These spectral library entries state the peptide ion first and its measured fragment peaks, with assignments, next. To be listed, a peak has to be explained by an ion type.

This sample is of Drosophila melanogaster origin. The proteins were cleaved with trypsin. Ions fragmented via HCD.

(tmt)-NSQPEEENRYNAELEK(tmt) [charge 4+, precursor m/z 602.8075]
895.916; I=19 "b13^2+"
876.938; I=14 "y12^2+"
831.389; I=11 "b12^2+"
812.416; I=19 "y11^2+"
795.874; I=39 "b11^2+"
747.449; I=15 "y4"
657.320; I=11 "b9^2+"
618.405; I=44 "y3"
559.306; I=80 "b3"
541.296; I=11 "b3-H2O"
531.311; I=34 "a3"
505.321; I=71 "y2"
487.311; I=14 "y2-H2O"
431.247; I=46 "b2"
403.253; I=12 "a2"
376.277; I=100 "y1"
344.214; I=27 "b1"
230.171; I=69 "whole tag"
136.076; I=71 "Imm-Y"
Match probability: 0.99

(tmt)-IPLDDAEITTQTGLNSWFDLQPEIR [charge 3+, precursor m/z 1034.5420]
1676.851; I=7 "y14 isotope"
1675.849; I=6 "y14"
1574.801; I=9 "y13"
1404.695; I=14 "y11"
1387.668; I=6 "y11-NH3"
1290.653; I=12 "y10"
1280.695; I=6 "b10-H2O"
1203.620; I=15 "y9"
1197.661; I=11 "b9"
1179.649; I=7 "b9-H2O"
1096.613; I=32 "b8"
1068.616; I=5 "a8"
1017.538; I=28 "y8"
983.528; I=100 "b7"
955.532; I=12 "a7"
870.470; I=16 "y7"
854.486; I=31 "b6"
783.448; I=46 "b5"
755.444; I=34 "y6"
668.421; I=20 "b4"
642.358; I=16 "y5"
641.279; I=14 "int(PLDDAE)"
553.393; I=11 "b3"
514.300; I=70 "y4"
512.236; I=5 "int(PLDDA)"
497.273; I=18 "y4-NH3"
441.199; I=9 "int(PLDD)"
343.255; I=53 "b1"
340.188; I=5 "int(PEI)"
331.162; I=6 "int(TTQ)"
326.172; I=9 "int(PLD)"
315.260; I=20 "a1"
313.151; I=5 "int(TTQ-H2O)"
288.204; I=36 "y2"
274.119; I=5 "int(SW)"
271.177; I=8 "y2-NH3"
230.171; I=36 "whole tag"
230.114; I=11 "int(TQ)"
229.119; I=5 "int(LD)"
227.103; I=12 "int(PE)"
215.140; I=8 "int(IT)"
212.104; I=7 "int(TQ-H2O)"
202.083; I=8 "int(NS)"
201.088; I=6 "int(AE)"
197.129; I=7 "int(IT-H2O)"
175.119; I=33 "y1"
159.092; I=18 "Imm-W"
159.077; I=6 "int(TG)"
158.093; I=8 "y1-NH3"
120.081; I=11 "Imm-F"
Match probability: 0.99

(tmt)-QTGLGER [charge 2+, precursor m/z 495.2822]
686.404; I=4 "b5"
629.383; I=5 "b4"
601.387; I=7 "a4"
516.298; I=15 "b3"
358.228; I=9 "b1"
344.156; I=7 "y3-NH3"
330.234; I=6 "a1"
286.151; I=10 "y2-H2O"
266.150; I=10 "y5^2+"
230.170; I=100 "whole tag"
175.119; I=59 "y1"
158.093; I=33 "y1-NH3"
112.087; I=17 "Imm-R-NH3"
102.056; I=5 "Imm-E"
101.071; I=10 "Imm-Q"
Match probability: 0.98

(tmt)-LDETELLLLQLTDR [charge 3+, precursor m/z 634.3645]
1043.580; I=8 "b7"
930.499; I=33 "b6"
858.503; I=17 "y7"
817.414; I=100 "b5"
799.404; I=9 "b5-H2O"
789.421; I=34 "a5"
745.420; I=21 "y6"
688.372; I=21 "b4"
670.361; I=23 "b4-H2O"
632.336; I=23 "y5"
615.309; I=8 "y5-NH3"
587.324; I=25 "b3"
559.328; I=7 "a3"
504.278; I=15 "y4"
487.251; I=6 "y4-NH3"
458.281; I=38 "b2"
391.193; I=22 "y3"
355.234; I=7 "int(LLQ)"
343.254; I=11 "b1"
273.119; I=10 "y2-NH3"
242.150; I=26 "int(LQ)"
230.171; I=36 "whole tag"
227.175; I=17 "int(LL)"
217.082; I=8 "int(TD)"
214.155; I=7 "int(LQ-CO)"
199.181; I=19 "int(LL-CO)"
175.119; I=60 "y1"
158.092; I=24 "y1-NH3"
102.055; I=12 "Imm-E"
101.071; I=10 "Imm-Q"
Match probability: 0.99

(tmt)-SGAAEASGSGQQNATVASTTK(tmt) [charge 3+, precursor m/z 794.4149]
1132.547; I=33 "b11"
1104.546; I=11 "a11"
1004.488; I=19 "b10"
947.464; I=27 "b9"
936.558; I=32 "y7"
929.455; I=13 "b9-H2O"
919.469; I=13 "a9"
860.435; I=23 "b8"
835.510; I=39 "y6"
803.410; I=38 "b7"
736.442; I=82 "y5"
716.378; I=75 "b6"
688.381; I=10 "a6"
665.405; I=64 "y4"
645.341; I=63 "b5"
578.373; I=22 "y3"
516.299; I=26 "b4"
477.325; I=42 "y2"
445.263; I=16 "b3"
376.277; I=66 "y1"
317.204; I=9 "b1"
314.148; I=11 "int(GQQ)"
289.208; I=11 "a1"
243.110; I=10 "int(QN)"
230.171; I=100 "whole tag"
201.124; I=13 "int(TV)"
186.088; I=23 "int(GQ)"
158.093; I=10 "int(GQ-CO)"
145.061; I=9 "int(SG)"
Match probability: 0.99

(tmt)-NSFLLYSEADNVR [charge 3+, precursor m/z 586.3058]
953.436; I=5 "y8"
804.482; I=6 "b5"
790.370; I=11 "y7"
703.339; I=4 "y6"
691.400; I=22 "b4"
663.405; I=6 "a4"
578.316; I=19 "b3"
574.297; I=5 "y5"
550.320; I=5 "a3"
431.247; I=8 "b2"
388.231; I=5 "y3"
230.170; I=31 "whole tag"
175.119; I=24 "y1"
158.093; I=6 "y1-NH3"
136.076; I=100 "Imm-Y"
120.081; I=40 "Imm-F"
Match probability: 0.98